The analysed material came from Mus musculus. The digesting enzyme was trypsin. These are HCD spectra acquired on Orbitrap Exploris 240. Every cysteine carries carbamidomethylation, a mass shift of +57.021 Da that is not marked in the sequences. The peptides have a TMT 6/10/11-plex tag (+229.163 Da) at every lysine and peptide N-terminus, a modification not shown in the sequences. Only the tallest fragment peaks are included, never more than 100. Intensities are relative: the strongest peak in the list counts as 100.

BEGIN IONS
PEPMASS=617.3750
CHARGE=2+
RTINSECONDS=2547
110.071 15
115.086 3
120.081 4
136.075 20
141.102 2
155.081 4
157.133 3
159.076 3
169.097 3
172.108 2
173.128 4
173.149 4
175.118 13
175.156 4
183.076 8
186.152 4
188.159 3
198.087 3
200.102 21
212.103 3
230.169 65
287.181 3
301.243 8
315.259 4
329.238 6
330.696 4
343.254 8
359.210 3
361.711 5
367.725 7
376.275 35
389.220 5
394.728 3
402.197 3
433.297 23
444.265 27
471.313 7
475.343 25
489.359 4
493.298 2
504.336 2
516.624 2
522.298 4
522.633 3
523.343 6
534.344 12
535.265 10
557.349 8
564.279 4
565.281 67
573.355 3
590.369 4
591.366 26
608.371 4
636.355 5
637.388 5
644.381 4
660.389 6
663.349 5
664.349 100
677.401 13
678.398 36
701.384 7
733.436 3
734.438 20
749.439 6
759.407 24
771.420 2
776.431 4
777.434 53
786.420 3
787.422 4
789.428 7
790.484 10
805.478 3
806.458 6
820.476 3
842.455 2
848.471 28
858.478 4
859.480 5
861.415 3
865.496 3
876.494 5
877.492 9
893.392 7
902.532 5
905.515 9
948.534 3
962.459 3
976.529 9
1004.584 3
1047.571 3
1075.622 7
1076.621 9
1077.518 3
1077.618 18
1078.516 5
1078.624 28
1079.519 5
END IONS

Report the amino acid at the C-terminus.
Lysine (K).

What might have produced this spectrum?
VDISDVK
Probability: 99%

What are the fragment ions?
  230.17 tag ion
  301.24 a1+
  329.24 b1+
  376.28 y1+
  444.27 b2+
  475.34 y2+
  557.35 b3+
  590.37 y3+
  608.37 p-H2O++
  644.38 b4+
  677.40 y4+
  759.41 b5+
  790.48 y5+
  858.48 b6+
  905.52 y6+
Probably co-isolated: GYDVIAQAQSGTGK (3+, m/z 618.34): y2+ 433.30, y3+ 534.34, b3+ 565.28, y4+ 591.37, b4+ 664.35, y5+ 678.40, b5+ 777.43, y6+ 806.46, b6+ 848.47, y7+ 877.49, b7+ 976.53, b8+ 1047.57